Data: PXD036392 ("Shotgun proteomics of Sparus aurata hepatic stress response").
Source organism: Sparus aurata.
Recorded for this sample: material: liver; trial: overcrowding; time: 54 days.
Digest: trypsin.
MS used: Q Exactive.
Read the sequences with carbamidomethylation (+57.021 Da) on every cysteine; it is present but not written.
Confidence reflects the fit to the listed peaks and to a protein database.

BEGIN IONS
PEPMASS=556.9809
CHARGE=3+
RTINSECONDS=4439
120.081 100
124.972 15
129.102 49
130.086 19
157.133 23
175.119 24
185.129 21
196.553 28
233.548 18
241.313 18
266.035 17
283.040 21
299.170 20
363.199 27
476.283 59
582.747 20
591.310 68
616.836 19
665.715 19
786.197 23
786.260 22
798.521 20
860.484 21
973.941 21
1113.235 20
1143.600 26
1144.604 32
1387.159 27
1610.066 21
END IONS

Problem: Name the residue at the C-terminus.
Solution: R = arginine.

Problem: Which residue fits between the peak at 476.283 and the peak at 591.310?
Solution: Here the gap is 115.027, a match for aspartate (D) with its residue mass of 115.027.

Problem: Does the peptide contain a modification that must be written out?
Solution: No, none.

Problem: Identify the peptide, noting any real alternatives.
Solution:
#1 IANVKPADLGVDLTSR [firm]

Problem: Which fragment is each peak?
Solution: 157.133 a2+ | 175.119 y1+ | 185.129 b2+ | 299.170 b3+ | 363.199 y3+ | 476.283 y4+ | 591.310 y5+ | 860.484 y8+ | 1143.600 y11+ | 1144.604 y11+ iso1

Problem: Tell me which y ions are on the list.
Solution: y1, y3, y4, y5, y8 and y11.